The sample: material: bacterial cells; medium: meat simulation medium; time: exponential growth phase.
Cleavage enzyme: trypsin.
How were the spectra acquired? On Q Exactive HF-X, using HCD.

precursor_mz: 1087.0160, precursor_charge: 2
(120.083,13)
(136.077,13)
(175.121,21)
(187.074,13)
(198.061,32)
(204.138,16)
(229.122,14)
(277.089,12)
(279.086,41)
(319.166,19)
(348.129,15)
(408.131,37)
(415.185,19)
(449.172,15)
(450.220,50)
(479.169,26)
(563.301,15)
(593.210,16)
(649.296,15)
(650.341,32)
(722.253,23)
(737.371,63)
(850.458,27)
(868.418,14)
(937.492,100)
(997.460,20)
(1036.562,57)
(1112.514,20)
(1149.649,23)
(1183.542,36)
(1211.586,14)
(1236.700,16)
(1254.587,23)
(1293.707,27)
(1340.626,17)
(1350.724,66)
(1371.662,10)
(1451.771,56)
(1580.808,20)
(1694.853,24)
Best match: M[Oxidation]MEANETGGSIVSLSSLGSMR 60% or MM[Oxidation]EANETGGSIVSLSSLGSMR 40%
Localization is not certain.
Neutral mass: 2172.017 Da
Explained peaks under the best match: 175.121 y1 | 279.086 b2 | 408.131 b3 | 450.220 y4 | 479.169 b4 | 563.301 y5 | 593.210 b5 | 650.341 y6 | 722.253 b6 | 737.371 y7 | 850.458 y8 | 937.492 y9 | 1036.562 y10 | 1149.649 y11 | 1293.707 y13 | 1350.724 y14 | 1451.771 y15 | 1580.808 y16 | 1694.853 y17